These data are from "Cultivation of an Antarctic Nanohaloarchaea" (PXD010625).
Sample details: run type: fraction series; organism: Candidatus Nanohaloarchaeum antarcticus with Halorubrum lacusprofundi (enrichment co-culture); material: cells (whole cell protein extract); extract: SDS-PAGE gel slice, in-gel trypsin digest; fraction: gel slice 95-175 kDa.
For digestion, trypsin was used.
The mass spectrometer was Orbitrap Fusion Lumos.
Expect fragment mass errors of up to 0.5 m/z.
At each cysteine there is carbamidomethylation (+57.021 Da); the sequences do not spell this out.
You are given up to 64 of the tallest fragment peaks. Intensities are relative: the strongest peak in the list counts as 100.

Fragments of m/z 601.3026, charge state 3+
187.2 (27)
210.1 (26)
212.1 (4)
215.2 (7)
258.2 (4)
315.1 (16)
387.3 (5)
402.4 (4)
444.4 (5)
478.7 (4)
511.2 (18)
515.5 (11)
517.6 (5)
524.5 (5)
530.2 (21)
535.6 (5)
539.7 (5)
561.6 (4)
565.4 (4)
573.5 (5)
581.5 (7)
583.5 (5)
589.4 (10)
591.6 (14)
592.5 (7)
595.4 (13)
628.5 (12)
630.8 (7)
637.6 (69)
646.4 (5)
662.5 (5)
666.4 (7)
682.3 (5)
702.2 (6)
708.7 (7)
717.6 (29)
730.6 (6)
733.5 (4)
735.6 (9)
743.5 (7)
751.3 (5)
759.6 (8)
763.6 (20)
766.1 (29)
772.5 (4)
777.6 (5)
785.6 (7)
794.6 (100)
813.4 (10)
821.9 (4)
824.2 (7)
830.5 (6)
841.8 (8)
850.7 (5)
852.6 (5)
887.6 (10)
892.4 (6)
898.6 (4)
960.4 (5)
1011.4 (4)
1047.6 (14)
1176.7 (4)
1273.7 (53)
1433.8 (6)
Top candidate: TLGPCPECGSDLLVRK (99%)
Mods: only the fixed ones
Elemental formula: C75H128N22O25S2
Calculated monoisotopic mass: 1800.8862 Da
Share of listed intensity explained: 62%
Peak identities:
a2+	187.2
b2+	215.2
y5++	315.1
y3+	402.4
y8++	444.4
y13+++ or b5-H2O+	511.2
y4+	515.5
y9++	524.5
b10++ or y14+++	530.2
p-H2O+++	595.4
y5+	628.5
y11++	637.6
y12++	717.6
y6+	743.5
y13++	766.1
y14++	794.6
y7+	830.5
y8+	887.6
y9+	1047.6
y10+	1176.7
y11+	1273.7
y12+	1433.8